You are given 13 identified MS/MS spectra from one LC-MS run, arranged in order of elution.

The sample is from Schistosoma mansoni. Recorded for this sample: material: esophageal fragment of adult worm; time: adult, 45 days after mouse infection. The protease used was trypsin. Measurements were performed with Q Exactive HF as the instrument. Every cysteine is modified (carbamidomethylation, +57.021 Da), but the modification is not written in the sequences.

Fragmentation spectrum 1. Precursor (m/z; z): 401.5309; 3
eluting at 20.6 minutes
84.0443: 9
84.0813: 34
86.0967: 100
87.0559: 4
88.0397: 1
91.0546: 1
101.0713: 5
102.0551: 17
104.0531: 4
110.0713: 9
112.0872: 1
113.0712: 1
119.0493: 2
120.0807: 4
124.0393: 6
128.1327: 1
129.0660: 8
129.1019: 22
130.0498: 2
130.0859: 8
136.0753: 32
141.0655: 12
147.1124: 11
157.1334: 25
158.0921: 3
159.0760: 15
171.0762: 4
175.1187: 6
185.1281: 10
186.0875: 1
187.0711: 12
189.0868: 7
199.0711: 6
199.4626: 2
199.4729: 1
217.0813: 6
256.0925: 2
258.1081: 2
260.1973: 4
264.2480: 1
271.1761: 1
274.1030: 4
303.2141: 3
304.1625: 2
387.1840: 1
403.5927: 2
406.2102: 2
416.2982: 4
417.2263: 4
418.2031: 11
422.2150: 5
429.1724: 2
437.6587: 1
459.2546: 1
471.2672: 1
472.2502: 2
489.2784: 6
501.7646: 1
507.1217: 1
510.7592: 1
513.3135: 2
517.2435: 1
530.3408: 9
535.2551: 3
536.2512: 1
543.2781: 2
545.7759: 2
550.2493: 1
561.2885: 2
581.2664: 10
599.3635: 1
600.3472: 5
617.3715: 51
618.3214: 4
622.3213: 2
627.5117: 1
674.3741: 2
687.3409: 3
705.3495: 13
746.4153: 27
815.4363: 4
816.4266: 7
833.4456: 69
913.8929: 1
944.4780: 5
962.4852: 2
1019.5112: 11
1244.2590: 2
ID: KAATSYYNER (prob. 90%)
Modifications: none
Elemental formula: C52H79N15O18
Calculated mass: 1201.5728 Da
Neutral mass: 1201.571 Da
Order taken from the database: K1-A3, T4-S5
Ion assignments:
84.0813 immonium K-NH3
136.0753 immonium Y
102.0551 immonium E
418.2031 y3
581.2664 y4
84.0443 immonium E-H2O
175.1187 y1
87.0559 immonium N
158.0921 y1-NH3
622.3213 b6
304.1625 y2
459.2546 b5
271.1761 b3
112.0872 immonium R-NH3
Looks chimeric with: LAGESESNLRK, charge 3, m/z 401.88; its peaks: y1 147.1124, b2 185.1281, y2 303.2141, y3 416.2982, y4 530.3408, y5 617.3715, y6 746.4153, y7 833.4456, y8 962.4852, y9 1019.5112

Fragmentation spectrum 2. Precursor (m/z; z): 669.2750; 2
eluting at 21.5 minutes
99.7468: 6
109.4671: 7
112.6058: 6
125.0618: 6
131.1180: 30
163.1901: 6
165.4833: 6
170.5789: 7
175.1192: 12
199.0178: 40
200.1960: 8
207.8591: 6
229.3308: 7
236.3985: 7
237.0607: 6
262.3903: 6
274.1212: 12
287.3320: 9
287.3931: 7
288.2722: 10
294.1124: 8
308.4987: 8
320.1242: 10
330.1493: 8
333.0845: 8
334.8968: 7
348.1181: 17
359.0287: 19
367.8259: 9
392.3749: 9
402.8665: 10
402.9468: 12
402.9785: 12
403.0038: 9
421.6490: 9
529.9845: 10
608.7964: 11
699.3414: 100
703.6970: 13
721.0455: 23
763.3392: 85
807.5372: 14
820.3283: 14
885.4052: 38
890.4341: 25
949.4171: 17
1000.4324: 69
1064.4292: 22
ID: ICDGEPEM[Oxidation]NTR (prob. 90%)
Modifications: oxidation on M8
Elemental formula: C51H84N16O22S2
Calculated mass: 1336.5388 Da
Protein: Nuclear migration protein nudC (G4LYV3)
Neutral mass: 1336.535 Da
Order taken from the database: I1-C2, D3-E5, P6-T10
Ion assignments:
699.3414 y6-CH4SO
763.3392 y6
1000.4324 y9-CH4SO
885.4052 y8-CH4SO
1064.4292 y9
175.1192 y1
274.1212 b2

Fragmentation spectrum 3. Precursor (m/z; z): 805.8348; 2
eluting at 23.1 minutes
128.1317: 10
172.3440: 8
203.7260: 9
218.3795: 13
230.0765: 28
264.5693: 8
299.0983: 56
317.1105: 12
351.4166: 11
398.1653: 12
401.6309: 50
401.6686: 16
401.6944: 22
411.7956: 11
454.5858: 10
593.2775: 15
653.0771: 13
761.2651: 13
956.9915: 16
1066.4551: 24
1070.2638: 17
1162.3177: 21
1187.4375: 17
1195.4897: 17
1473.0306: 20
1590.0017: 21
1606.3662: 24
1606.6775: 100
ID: NDSVEGEDATTEESK (prob. 90%)
Modifications: none
Elemental formula: C62H99N17O33
Calculated mass: 1609.6591 Da
Protein: Lupus la ribonucleoprotein, putative (C4QIH2)
Neutral mass: 1609.655 Da
Order taken from the database: N1-D2, G6-T10, T11-K15
Ion assignments:
299.0983 b3-H2O
230.0765 b2
1066.4551 y10
1195.4897 y11
593.2775 y5
317.1105 b3
398.1653 b4-H2O

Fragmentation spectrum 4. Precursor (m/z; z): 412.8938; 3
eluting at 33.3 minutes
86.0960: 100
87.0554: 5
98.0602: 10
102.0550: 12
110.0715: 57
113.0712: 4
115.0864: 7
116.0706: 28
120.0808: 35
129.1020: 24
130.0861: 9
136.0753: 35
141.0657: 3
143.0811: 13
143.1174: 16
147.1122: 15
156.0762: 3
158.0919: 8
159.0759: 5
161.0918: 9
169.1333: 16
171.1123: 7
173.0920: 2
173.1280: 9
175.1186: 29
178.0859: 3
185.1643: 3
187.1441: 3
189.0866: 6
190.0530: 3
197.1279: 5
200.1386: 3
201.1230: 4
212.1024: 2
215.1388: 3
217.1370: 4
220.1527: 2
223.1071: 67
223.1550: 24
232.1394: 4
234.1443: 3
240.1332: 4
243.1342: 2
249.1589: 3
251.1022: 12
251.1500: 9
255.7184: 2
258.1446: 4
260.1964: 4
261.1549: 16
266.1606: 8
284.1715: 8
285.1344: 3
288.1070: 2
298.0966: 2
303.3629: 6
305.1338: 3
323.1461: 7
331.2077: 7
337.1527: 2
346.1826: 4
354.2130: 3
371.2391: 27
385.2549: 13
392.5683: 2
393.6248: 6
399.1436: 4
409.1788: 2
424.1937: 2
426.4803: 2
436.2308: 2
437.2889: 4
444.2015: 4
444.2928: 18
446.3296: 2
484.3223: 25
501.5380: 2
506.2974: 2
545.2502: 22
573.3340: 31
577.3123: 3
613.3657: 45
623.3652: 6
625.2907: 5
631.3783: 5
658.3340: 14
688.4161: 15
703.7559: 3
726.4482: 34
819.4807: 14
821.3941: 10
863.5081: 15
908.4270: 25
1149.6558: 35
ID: STGQHIEIPVR (prob. 99%)
Modifications: none
Elemental formula: C53H89N17O17
Calculated mass: 1235.6622 Da
Protein: Nuclear pore membrane glycoprotein gp210-related (A0A3Q0KNR4)
Neutral mass: 1235.660 Da
Order taken from the database: S1-T2, G3-Q4, P9-V10
Ion assignments:
86.0960 immonium L/I
110.0715 immonium H
613.3657 y5
726.4482 y6
175.1186 y1
371.2391 y3
484.3223 y4
863.5081 y7
102.0550 immonium E
161.0918 a2
158.0919 y1-NH3
323.1461 internal GQH
189.0866 b2
354.2130 y3-NH3
424.1937 internal TGQH
436.2308 internal GQHI
Looks chimeric with: ASGLSYITCHK, charge 3, m/z 412.87; its peaks: y1 147.1122, b2 159.0759, y2 284.1715, y3 444.2015, y4 545.2502, y5 658.3340, y6 821.3941, y7 908.4270

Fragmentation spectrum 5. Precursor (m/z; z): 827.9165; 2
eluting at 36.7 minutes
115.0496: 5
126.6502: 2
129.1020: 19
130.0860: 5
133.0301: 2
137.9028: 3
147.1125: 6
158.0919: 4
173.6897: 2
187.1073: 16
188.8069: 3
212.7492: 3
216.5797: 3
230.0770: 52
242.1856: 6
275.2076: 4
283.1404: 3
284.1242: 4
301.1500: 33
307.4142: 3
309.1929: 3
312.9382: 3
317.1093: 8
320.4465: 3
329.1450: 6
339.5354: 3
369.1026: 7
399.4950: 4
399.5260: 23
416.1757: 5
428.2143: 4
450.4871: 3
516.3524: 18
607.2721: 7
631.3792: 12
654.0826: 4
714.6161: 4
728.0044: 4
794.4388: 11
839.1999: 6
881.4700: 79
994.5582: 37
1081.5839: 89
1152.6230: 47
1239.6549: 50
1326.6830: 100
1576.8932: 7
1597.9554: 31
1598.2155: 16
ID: GGDVSSASLSYDQLKK (prob. 99%)
Modifications: none
Elemental formula: C70H115N19O27
Calculated mass: 1653.8210 Da
Neutral mass: 1653.818 Da
Order taken from the database: Q13-L14
Ion assignments:
1326.6830 y12
1081.5839 y9
881.4700 y7
230.0770 b3
1239.6549 y11
1152.6230 y10
994.5582 y8
301.1500 a4
129.1020 y1-H2O
516.3524 y4
187.1073 internal VS
631.3792 y5
794.4388 y6
147.1125 y1
329.1450 b4
242.1856 internal LK
130.0860 y1-NH3
115.0496 b2
416.1757 b5
275.2076 y2

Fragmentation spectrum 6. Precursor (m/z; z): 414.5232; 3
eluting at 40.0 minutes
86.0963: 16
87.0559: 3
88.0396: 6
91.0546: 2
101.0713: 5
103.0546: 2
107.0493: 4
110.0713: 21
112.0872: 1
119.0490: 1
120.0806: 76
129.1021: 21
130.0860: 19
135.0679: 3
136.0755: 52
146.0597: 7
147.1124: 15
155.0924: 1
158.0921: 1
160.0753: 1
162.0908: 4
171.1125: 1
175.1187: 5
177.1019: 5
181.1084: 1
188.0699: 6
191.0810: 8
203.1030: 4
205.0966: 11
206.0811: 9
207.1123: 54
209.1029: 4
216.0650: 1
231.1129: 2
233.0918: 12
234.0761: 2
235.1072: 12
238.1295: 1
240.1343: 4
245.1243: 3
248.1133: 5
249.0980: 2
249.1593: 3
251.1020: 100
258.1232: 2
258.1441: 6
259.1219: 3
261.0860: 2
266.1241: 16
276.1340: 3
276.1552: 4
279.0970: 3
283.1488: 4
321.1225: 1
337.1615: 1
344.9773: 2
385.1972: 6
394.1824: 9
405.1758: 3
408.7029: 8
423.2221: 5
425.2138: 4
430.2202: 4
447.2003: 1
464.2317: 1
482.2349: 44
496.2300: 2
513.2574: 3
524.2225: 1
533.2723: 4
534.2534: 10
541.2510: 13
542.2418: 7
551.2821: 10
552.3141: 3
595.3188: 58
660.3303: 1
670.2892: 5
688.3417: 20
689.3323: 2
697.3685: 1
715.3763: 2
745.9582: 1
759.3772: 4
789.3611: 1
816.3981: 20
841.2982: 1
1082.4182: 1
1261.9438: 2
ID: DYFGAHQFEK (prob. 99%)
Modifications: none
Elemental formula: C58H76N14O17
Calculated mass: 1240.5513 Da
Protein: 6-phosphogluconate dehydrogenase, decarboxylating (A0A5K4F8U0)
Neutral mass: 1240.548 Da
Order taken from the database: D1-Y2
Ion assignments:
251.1020 a2
120.0806 immonium F
136.0755 immonium Y
482.2349 y8++
129.1021 y1-H2O
110.0713 immonium H
688.3417 y5
816.3981 y7
130.0860 y1-NH3
266.1241 internal HQ
147.1124 y1
205.0966 internal FG
551.2821 y4
534.2534 y4-NH3
394.1824 internal GAHQ
408.7029 y7++
88.0396 a1
258.1441 y2-H2O
423.2221 y3
177.1019 internal FG-CO
101.0713 immonium Q
533.2723 y4-H2O
276.1552 y2
759.3772 y6
209.1029 internal AH
279.0970 b2
405.1758 internal QFE
276.1340 internal QF
261.0860 b2-H2O
337.1615 internal AHQ
238.1295 internal HQ-CO
181.1084 internal AH-CO

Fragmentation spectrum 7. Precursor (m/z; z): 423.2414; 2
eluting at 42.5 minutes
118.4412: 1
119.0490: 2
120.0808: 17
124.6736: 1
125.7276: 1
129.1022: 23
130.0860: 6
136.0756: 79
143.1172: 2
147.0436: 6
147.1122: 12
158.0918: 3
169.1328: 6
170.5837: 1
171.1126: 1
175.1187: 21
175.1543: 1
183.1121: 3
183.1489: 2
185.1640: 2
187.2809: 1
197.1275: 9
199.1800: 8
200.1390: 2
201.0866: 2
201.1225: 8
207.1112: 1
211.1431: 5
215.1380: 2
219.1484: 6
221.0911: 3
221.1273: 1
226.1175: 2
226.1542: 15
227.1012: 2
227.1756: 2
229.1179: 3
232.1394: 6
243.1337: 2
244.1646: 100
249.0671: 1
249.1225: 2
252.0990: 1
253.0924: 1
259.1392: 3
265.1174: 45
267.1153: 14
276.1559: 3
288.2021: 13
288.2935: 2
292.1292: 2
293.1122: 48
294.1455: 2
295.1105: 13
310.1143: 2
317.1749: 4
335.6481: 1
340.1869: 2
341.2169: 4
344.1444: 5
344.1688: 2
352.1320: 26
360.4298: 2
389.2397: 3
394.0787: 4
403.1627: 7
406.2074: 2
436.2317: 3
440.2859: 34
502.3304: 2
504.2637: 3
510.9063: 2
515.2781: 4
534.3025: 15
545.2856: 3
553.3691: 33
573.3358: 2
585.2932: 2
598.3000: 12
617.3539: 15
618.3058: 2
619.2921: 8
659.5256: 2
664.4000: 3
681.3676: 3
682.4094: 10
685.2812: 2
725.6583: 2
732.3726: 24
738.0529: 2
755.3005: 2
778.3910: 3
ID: YEIPVPK (prob. 95%)
Modifications: none
Elemental formula: C41H64N8O11
Calculated mass: 844.4695 Da
Protein: Succinate--CoA ligase [ADP-forming] subunit beta, mitochondrial (A0A3Q0KS94)
Neutral mass: 844.468 Da
Order taken from the database: P4-V5
Ion assignments:
244.1646 y2
136.0756 immonium Y
293.1122 b2
265.1174 a2
440.2859 y4
553.3691 y5
129.1022 y1-H2O
226.1542 y2-H2O
147.1122 y1
682.4094 y6
197.1275 internal PV
130.0860 y1-NH3
169.1328 internal PV-CO
211.1431 internal IP
664.4000 y6-H2O
183.1489 internal IP-CO
243.1337 internal EI
215.1380 internal EI-CO
340.1869 internal EIP

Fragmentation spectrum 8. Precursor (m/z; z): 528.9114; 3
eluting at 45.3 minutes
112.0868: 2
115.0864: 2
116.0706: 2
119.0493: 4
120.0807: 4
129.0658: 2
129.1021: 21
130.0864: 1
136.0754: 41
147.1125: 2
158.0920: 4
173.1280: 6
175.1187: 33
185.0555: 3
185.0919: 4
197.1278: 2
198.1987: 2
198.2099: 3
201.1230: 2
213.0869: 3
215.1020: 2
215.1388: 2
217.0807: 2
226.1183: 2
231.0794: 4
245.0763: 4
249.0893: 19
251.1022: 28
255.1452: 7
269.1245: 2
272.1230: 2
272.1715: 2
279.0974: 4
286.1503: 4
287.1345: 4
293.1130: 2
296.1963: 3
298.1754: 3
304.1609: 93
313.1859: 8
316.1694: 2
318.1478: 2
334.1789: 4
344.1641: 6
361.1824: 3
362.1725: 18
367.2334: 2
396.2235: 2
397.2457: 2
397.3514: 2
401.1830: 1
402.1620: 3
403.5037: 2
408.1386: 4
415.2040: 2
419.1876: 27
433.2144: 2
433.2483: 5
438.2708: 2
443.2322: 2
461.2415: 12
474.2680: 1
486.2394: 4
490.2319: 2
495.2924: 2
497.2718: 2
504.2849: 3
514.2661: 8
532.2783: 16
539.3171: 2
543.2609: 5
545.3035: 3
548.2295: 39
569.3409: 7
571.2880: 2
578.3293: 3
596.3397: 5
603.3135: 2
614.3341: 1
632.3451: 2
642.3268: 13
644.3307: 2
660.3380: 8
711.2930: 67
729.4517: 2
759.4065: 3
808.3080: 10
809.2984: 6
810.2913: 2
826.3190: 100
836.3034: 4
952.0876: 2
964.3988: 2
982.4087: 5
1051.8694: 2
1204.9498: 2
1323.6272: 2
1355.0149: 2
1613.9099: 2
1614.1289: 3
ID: M[Oxidation]TLVAAGVDYEDER (prob. 99%)
Modifications: oxidation on M1
Elemental formula: C66H105N17O26S
Calculated mass: 1583.7137 Da
Neutral mass: 1583.712 Da
Order taken from the database: M1-T2
Ion assignments:
826.3190 y6
304.1609 y2
711.2930 y5
136.0754 immonium Y
548.2295 y4
175.1187 y1
251.1022 internal DY-CO
419.1876 y3
249.0893 b2
362.1725 b3
532.2783 b5
642.3268 b7-H2O
461.2415 b4
808.3080 y6-H2O
660.3380 b7
514.2661 b5-H2O
344.1641 b3-H2O
809.2984 y6-NH3
982.4087 y8
433.2483 a4
596.3397 b7-CH4SO
286.1503 y2-H2O
334.1789 a3
245.0763 internal ED
158.0920 y1-NH3
185.0919 b2-CH4SO
279.0974 internal DY
408.1386 internal DYE
231.0794 b2-H2O
287.1345 y2-NH3
298.1754 b3-CH4SO
759.4065 b8
504.2849 a5
402.1620 y3-NH3
272.1230 internal GVD
215.1388 internal TL
293.1130 internal YE
197.1278 internal TL-H2O
443.2322 b4-H2O
603.3135 b6
539.3171 b6-CH4SO
112.0868 immonium R-NH3
632.3451 a7
215.1020 internal VD
129.0658 internal AG
964.3988 y8-H2O
217.0807 internal ED-CO
397.2457 b4-CH4SO

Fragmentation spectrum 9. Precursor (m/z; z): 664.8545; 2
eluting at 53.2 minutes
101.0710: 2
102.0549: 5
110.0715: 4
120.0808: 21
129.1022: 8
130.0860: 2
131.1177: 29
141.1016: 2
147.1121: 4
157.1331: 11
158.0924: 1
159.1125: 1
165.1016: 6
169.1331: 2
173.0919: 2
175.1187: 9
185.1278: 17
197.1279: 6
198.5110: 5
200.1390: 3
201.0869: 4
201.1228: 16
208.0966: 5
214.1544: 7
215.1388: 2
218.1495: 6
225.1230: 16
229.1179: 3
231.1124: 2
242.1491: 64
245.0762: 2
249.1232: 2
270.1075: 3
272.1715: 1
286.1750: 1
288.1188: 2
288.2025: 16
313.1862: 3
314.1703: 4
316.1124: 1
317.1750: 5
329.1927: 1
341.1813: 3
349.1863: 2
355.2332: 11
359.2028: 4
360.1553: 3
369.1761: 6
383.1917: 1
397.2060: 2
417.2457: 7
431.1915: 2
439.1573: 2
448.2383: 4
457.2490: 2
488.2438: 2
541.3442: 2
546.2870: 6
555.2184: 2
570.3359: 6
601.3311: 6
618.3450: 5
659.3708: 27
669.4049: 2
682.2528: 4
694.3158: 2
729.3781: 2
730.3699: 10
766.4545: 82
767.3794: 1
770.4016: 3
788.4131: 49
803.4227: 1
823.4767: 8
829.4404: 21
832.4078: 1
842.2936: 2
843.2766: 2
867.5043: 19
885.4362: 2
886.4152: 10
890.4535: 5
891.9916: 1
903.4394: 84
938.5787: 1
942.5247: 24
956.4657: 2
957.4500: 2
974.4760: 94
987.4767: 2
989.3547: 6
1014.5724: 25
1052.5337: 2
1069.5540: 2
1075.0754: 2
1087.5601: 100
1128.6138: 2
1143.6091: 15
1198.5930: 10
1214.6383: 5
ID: EASVIVELESPR (prob. 90%)
Modifications: none
Elemental formula: C57H97N15O21
Calculated mass: 1327.6983 Da
Neutral mass: 1327.694 Da
Order taken from the database: E1-A2
Ion assignments:
942.5247 y8
829.4404 y7
730.3699 y6
175.1187 y1
369.1761 b4-H2O
601.3311 y5
102.0549 a1
359.2028 y3
201.0869 b2
270.1075 b3-H2O
288.1188 b3
173.0919 a2
488.2438 y4
272.1715 y2
158.0924 y1-NH3
Looks chimeric with: FCGWHDADLSGQGITEAK, charge 3, m/z 664.64; its peaks: y1 147.1121, y2 218.1495, y4 448.2383, y6 618.3450, y8 803.4227, y9 890.4535, b8 989.3547

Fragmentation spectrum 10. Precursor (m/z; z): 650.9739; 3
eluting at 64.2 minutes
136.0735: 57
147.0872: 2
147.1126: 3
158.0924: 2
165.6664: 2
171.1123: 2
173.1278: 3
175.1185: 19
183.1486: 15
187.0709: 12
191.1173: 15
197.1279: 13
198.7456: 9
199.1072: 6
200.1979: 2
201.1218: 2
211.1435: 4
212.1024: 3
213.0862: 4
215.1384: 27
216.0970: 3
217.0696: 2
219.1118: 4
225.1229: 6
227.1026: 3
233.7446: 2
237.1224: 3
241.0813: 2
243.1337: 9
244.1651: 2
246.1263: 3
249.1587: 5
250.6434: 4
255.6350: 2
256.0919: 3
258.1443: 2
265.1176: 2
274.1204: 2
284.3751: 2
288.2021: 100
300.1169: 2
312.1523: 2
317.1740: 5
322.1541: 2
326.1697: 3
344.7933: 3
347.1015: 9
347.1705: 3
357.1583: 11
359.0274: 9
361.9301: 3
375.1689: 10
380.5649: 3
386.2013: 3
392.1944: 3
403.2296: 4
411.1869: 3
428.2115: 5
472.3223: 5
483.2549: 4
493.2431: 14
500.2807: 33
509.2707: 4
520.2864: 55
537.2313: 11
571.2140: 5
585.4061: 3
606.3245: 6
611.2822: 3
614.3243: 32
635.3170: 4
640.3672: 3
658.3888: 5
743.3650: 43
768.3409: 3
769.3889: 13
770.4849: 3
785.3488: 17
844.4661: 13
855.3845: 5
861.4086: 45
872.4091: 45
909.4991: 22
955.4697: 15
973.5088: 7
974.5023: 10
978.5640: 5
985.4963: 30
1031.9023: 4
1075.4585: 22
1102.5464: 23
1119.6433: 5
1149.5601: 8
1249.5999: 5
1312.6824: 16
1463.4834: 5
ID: ELGECLTYLEENPDIR (prob. 99%)
Modifications: only the fixed ones
Elemental formula: C83H131N21O31S
Calculated mass: 1949.9041 Da
Protein: Glycos_transf_1 domain-containing protein (A0A5K4F0U1)
Neutral mass: 1949.900 Da
Order taken from the database: E1-L2, G3-L6, T7-Y8
Ion assignments:
288.2021 y2
136.0735 immonium Y
872.4091 y7
743.3650 y6
500.2807 y4
614.3243 y5
985.4963 y8
215.1384 a2
175.1185 y1
785.3488 b7-H2O
187.0709 internal GE
357.1583 internal CLT-H2O
375.1689 internal CLT
347.1015 internal GEC
243.1337 b2
225.1229 b2-H2O
1249.5999 y10
571.2140 b5-H2O
855.3845 y7-NH3
250.6434 y4++
213.0862 internal PD
483.2549 y4-NH3
403.2296 y3
411.1869 b4-H2O
237.1224 internal TY-CO
326.1697 internal PDI
212.1024 internal NP
246.1263 internal CL-CO
386.2013 y3-NH3
171.1123 internal LG
274.1204 internal CL
265.1176 internal TY
158.0924 y1-NH3
Looks chimeric with: AFQWYLTNMK, charge 2, m/z 651.32; its peaks: y1 147.1126, b2 219.1118, b3 347.1705, y3 392.1944, y4 493.2431, y5 606.3245, y6 769.3889, y7 955.4697

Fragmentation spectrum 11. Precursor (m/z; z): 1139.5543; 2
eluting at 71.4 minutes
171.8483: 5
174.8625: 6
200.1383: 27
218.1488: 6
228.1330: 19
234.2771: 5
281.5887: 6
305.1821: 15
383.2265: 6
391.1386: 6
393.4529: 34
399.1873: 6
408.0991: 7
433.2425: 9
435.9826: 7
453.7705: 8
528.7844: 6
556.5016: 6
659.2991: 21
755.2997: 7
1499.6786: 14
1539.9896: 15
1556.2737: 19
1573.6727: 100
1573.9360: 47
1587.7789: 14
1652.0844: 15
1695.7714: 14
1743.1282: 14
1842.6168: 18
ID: NLTSDLDSLRETLEEEQSAK (prob. 90%)
Modifications: none
Elemental formula: C93H156N26O40
Calculated mass: 2277.0972 Da
Neutral mass: 2277.094 Da
Order taken from the database: N1-L2, T3-E14, A19-K20
Ion assignments:
200.1383 a2
228.1330 b2
305.1821 y3
1587.7789 b14
433.2425 y4
218.1488 y2
399.1873 b4-NH3

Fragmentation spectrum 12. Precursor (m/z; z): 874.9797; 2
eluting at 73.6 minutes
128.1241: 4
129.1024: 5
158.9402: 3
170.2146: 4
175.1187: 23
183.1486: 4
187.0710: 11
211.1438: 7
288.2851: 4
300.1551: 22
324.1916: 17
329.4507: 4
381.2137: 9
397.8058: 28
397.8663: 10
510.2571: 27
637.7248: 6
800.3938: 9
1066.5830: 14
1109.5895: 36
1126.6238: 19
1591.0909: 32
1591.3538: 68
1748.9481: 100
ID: [Gln->pyro-Glu]-QVIGELPLVDEELRR (prob. 90%)
Modifications: cyclisation to pyroglutamate on the N-terminus
Elemental formula: C77H129N21O25
Calculated mass: 1747.9468 Da
Protein: Coatomer subunit beta (A0A3Q0KKR9)
Neutral mass: 1747.945 Da
Order taken from the database: Q1-I3, P7-R14
Ion assignments:
1748.9481 precursor
1109.5895 y9-NH3
510.2571 b5
175.1187 y1
300.1551 internal IGE
1126.6238 y9
324.1916 b3
800.3938 y6-NH3
381.2137 b4

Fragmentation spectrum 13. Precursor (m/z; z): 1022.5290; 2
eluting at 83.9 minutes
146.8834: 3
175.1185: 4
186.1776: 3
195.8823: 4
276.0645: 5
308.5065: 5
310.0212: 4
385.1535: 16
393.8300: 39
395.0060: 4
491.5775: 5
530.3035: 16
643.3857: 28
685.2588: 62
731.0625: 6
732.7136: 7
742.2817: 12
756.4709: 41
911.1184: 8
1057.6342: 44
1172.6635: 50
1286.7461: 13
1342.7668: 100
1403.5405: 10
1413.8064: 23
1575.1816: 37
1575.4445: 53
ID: QLCDNAGLDSTIILNQLR (prob. 90%)
Modifications: only the fixed ones
Elemental formula: C85H146N26O30S
Calculated mass: 2043.0419 Da
Protein: T-complex protein 1 subunit eta (A0A3Q0KPW4)
Neutral mass: 2043.043 Da
Order taken from the database: Q1-N5, G7-L8, S10-I12, N15-L17
Ion assignments:
1342.7668 y12
685.2588 b6-NH3
1172.6635 y10
1057.6342 y9
756.4709 y6
643.3857 y5
1413.8064 y13
385.1535 b3-NH3
530.3035 y4
742.2817 b7-NH3
276.0645 internal CD
175.1185 y1